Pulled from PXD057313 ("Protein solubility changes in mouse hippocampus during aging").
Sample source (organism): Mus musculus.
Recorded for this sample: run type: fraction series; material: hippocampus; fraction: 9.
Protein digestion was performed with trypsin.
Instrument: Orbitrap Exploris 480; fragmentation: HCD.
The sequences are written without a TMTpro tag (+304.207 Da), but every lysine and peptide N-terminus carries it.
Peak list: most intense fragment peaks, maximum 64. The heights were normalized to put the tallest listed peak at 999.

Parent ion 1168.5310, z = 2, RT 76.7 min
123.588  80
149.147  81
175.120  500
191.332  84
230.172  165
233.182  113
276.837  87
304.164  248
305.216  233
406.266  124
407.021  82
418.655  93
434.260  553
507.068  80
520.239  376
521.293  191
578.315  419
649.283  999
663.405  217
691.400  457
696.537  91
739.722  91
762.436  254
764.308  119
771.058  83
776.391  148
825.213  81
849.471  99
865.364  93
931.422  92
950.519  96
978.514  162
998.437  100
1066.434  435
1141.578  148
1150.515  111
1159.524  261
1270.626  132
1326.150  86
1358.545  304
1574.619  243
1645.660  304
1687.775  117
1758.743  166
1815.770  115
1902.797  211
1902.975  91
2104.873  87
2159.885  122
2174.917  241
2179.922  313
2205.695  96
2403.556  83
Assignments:
  175.12 y1
  304.16 y2
  520.24 y4
  649.28 y5
  764.31 y6
  865.36 y7
  1066.43 y9
  1358.55 y11
  1574.62 y13
  1645.66 y14
  1758.74 y15
  1815.77 y16
  1902.80 y17
  434.26 b1
  521.29 b2
  578.32 b3
  691.40 b4
  762.44 b5
  849.47 b6
  978.51 b7
  1141.58 b8
  1270.63 b9
  1687.78 b13
  406.27 a1
  663.41 a4
  950.52 a7
  1159.52 parent-H2O(2+)
  305.22 whole tag
ID: ESGIASEYESNTDESEER - secure, 99%
Mods: only the fixed ones
Monoisotopic mass: 2335.0260 Da
Precursor mass error: +9.2 ppm
Species: Mus musculus